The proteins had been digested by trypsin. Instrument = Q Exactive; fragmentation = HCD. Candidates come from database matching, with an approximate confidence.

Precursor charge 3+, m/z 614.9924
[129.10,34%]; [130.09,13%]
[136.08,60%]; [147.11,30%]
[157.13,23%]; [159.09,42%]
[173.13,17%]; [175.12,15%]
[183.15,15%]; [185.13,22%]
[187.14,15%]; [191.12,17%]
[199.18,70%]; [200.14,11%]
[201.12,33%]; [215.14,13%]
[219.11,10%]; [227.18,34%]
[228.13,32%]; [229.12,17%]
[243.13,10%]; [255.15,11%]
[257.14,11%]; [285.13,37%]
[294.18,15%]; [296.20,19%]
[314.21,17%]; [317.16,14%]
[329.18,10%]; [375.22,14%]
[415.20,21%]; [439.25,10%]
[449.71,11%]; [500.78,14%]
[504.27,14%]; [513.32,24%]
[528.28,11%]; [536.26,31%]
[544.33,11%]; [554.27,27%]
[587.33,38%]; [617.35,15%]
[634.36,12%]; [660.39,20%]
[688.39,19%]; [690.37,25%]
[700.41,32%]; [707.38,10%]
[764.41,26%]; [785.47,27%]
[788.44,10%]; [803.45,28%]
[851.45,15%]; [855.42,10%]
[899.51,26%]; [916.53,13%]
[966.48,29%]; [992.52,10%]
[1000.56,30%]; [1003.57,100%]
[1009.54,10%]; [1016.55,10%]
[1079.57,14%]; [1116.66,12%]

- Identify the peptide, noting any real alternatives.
  HFPATPLLDYALEVEK
Confidence: 0.99
Other candidates: none

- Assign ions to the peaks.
  147.11  y1
375.22  y3
504.27  y4
617.35  y5
688.39  y6
851.45  y7
966.48  y8
1079.57  y9
285.13  b2
554.27  b5
764.41  b7
439.25  b8++
992.52  b9
129.10  y1-H2O
130.09  y1-NH3
536.26  b5-H2O
317.16  b6-H2O++
257.14  a2
136.08  imm. Y

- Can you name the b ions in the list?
  b2, b5, b7, b8 and b9.

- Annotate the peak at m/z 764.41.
  Peak at m/z 764.41, assigned b7: the first 7 residues (HFPATPL), charge 1+.

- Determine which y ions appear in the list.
  y1, y3, y4, y5, y6, y7, y8 and y9.